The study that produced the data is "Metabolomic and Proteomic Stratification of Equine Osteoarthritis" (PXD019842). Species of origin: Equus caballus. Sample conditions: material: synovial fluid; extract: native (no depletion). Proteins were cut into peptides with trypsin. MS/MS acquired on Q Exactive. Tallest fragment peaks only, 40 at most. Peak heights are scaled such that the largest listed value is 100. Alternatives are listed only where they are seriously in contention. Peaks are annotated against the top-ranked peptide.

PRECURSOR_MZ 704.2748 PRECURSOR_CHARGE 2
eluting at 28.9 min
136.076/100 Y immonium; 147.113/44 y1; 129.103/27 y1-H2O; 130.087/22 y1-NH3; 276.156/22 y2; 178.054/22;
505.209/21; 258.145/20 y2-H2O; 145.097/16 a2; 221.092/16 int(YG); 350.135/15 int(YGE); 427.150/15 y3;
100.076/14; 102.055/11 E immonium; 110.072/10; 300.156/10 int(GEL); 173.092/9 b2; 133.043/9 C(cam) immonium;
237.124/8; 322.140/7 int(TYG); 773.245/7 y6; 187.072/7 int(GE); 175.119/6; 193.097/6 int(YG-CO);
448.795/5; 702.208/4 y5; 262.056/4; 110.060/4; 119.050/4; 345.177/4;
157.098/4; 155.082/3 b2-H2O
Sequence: ATYGELADC(cam)C(triox)EK (90%)
Chemical formula: C55H86N14O25S2; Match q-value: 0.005; Protein: Albumin (ALB, P35747); Organism: Equus caballus; Order not shown by the fragments: A1-T2, Y3-L6, D8-C9